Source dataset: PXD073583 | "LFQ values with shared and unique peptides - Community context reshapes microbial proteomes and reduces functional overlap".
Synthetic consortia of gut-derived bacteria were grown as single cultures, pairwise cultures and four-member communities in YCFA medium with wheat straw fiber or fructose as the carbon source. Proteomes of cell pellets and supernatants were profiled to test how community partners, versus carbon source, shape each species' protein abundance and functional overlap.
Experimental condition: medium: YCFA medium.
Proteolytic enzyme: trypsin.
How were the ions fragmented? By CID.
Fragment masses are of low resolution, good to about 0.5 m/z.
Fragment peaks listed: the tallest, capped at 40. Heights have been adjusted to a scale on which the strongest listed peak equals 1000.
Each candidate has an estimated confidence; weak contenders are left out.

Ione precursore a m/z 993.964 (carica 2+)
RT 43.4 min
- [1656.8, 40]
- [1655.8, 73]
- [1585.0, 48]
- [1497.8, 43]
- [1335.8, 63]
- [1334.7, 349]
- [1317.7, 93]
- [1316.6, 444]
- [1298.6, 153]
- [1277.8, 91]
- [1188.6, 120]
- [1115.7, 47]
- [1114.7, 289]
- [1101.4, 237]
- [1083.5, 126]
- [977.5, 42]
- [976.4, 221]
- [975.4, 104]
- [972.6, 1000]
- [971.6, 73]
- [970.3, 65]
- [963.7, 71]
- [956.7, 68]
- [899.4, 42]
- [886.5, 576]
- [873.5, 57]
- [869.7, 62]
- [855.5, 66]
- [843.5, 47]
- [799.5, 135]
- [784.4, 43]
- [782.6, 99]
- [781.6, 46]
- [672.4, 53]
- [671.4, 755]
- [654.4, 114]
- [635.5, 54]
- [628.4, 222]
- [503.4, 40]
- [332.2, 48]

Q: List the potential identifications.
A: AMAESYGYDISQPAK(carb)NAK
Match confidence: 0.90
Alternative assignments: none in contention

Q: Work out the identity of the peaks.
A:
ion	m/z
y3	332.2
y4	503.4
b6-H2O	635.5
y6-NH3	654.4
y6	671.4
y6 M+1	672.4
y7-H2O	781.6
y7-NH3	782.6
y7	799.5
b8-H2O	855.5
b8	873.5
y8	886.5
b9-H2O	970.3
b10-H2O	1083.5
b10	1101.4
y10	1114.7
y10 M+1	1115.7
b11	1188.6
y11	1277.8
b12-H2O	1298.6
b12	1316.6
y12	1334.7
y12 M+1	1335.8
y13	1497.8
y14	1585.0
b15	1655.8
b15 M+1	1656.8

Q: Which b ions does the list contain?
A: b8, b10, b11, b12 and b15.

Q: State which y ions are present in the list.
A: y3, y4, y6, y7, y8, y10, y11, y12, y13 and y14.

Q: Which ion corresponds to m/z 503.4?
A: m/z 503.4, ion y4, the last 4 residues (KNAK), charge 1+.

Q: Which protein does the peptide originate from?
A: Formate acetyltransferase (SAMN02745229_02783, A0A1M5ZWD1, Butyrivibrio fibrisolvens), residues 238 to 255.